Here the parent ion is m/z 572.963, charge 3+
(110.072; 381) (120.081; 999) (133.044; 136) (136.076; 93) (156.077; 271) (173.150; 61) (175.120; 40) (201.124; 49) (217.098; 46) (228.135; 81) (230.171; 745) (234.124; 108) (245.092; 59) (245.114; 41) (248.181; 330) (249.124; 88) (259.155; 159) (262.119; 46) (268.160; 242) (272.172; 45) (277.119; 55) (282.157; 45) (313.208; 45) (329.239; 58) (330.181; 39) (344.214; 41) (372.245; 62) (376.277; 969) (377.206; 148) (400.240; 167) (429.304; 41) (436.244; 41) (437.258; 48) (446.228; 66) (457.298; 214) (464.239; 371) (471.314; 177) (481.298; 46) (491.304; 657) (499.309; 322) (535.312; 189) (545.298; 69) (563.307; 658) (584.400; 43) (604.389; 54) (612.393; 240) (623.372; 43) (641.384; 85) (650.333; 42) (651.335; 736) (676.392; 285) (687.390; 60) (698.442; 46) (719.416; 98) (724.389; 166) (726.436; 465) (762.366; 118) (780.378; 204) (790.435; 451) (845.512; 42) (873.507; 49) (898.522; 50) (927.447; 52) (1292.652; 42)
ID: [TMT6plex]-M[Oxidation]SVINFEC[Carbamidomethyl]N[Deamidated]K[TMT6plex]
Certainty: 0.99
Modifications: a TMT 6/10/11-plex tag on the N-terminus, oxidation on M1, carbamidomethylation on C8, deamidation on N9 and a TMT 6/10/11-plex tag on K10
Explained intensity: 71%
Residues whose order the peaks leave open: none
Ion assignments:
mz,ion
120.081,immonium F
133.044,immonium C(cam)
228.135,internal-IN
230.171,intact tag
234.124,internal-NF-CO
249.124,internal-FE-CO
262.119,internal-NF
277.119,internal-FE
376.277,y1
377.206,b1
400.240,b2-CH4SO
436.244,a2
446.228,b2-H2O
464.239,b2
491.304,y2
499.309,b3-CH4SO
535.312,a3
545.298,b3-H2O
563.307,b3
612.393,b4-CH4SO
651.335,y3
676.392,b4
726.436,b5-CH4SO
762.366,y4-H2O
780.378,y4
790.435,b5
873.507,b6-CH4SO
927.447,y5

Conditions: Species: Mus musculus. Recorded for this sample: strain: C57BL/6J; material: pancreatic islets.